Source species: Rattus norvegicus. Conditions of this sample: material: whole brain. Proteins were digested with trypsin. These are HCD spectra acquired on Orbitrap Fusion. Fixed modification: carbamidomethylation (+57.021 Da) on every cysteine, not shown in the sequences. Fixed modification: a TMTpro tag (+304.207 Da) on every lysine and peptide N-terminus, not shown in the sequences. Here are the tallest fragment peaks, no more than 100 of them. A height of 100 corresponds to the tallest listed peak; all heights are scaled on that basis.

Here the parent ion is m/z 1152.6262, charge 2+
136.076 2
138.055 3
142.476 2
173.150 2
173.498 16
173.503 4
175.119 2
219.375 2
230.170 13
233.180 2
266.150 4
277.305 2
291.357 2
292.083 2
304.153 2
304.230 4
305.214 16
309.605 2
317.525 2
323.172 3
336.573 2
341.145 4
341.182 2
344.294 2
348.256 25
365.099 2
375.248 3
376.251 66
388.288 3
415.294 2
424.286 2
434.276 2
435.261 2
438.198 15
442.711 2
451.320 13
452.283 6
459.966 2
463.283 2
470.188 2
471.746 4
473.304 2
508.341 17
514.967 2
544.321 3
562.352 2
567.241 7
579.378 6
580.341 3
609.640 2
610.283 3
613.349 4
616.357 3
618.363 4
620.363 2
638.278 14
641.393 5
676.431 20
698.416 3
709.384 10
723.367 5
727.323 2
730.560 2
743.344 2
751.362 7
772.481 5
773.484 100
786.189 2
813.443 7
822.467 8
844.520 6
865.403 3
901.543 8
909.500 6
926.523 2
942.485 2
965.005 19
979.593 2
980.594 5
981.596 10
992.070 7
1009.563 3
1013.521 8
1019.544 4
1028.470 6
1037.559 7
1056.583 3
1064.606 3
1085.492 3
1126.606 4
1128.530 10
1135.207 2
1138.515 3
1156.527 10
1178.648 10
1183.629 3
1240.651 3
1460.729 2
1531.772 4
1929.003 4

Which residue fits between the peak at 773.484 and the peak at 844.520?
The gap comes to 71.036. The residue that fits is alanine (A), residue mass 71.037.

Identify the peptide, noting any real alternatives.
APPAGDEALGGYGAPPAGK
Estimated probability: 0.99
Other contenders: none close

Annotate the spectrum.
y5 at 773.48; b1 at 376.25; a1 at 348.26; y4 at 676.43; y18++ at 965.01; y2 at 508.34; whole tag at 305.21; int PPAGD at 438.20; y1 at 451.32; y10 at 1178.65; y7 at 901.54; b8 at 1013.52; int PPAGDE at 567.24; b6 at 813.44; y6 at 844.52; y3 at 579.38; b4 at 641.39; int PPA at 266.15; b9 at 1126.61; int PAGD at 341.15; b14 at 1531.77; y18 at 1929.00; y8 at 1064.61; int PPAG at 323.17; b5 at 698.42; b11 at 1240.65; b10 at 1183.63; b2 at 473.30; b13 at 1460.73; b7 at 942.49; int PAGDE at 470.19; y3-NH3 at 562.35; immonium Y at 136.08

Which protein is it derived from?
Cyclin-dependent kinase 5 regulatory subunit 2 (Cdk5r2, F1M491), residues 28 to 46.

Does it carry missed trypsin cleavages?
Zero missed sites.